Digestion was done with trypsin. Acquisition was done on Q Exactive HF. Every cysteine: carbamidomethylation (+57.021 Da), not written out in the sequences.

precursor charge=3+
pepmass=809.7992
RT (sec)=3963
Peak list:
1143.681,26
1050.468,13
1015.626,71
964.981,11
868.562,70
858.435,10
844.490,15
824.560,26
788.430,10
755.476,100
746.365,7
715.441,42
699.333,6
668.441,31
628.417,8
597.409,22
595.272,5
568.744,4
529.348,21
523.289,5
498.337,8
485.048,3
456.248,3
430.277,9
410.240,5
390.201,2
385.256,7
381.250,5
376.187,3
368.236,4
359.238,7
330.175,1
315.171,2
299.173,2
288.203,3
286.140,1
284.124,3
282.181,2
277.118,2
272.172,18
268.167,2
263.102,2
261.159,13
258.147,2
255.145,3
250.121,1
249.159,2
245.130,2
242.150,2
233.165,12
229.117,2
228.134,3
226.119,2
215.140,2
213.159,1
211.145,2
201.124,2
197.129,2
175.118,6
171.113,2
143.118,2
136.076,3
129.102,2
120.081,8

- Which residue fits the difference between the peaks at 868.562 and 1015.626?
  The spacing comes out at 147.064. That corresponds to phenylalanine (F), residue mass 147.068.

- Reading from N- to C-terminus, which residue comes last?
  Arginine (R).

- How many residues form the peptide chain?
  Its length is 22 residues.

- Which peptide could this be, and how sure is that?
  1. LFVSNLNSPLAQQFISAVLLPR, probability 99%

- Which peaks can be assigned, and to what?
    120.081 imm(F)
  143.118 internal AV-CO
  171.113 internal AV
  175.118 y1
  201.124 internal IS
  211.145 internal PL
  213.159 internal VL
  228.134 internal NL
  233.165 a2
  255.145 y2-NH3
  261.159 b2
  272.172 y2
  282.181 internal PLA
  385.256 y3
  410.240 internal PLAQ
  498.337 y4
  597.409 y5
  668.441 y6
  755.476 y7
  788.430 b7
  858.435 b8-NH3
  868.562 y8
  1015.626 y9
  1143.681 y10

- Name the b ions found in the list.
  b2 and b7.

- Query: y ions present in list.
  y1, y2, y3, y4, y5, y6, y7, y8, y9 and y10.

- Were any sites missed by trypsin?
  No missed sites.

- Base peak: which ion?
  m/z 755.476 is y7: the last 7 residues (SAVLLPR), charge 1+.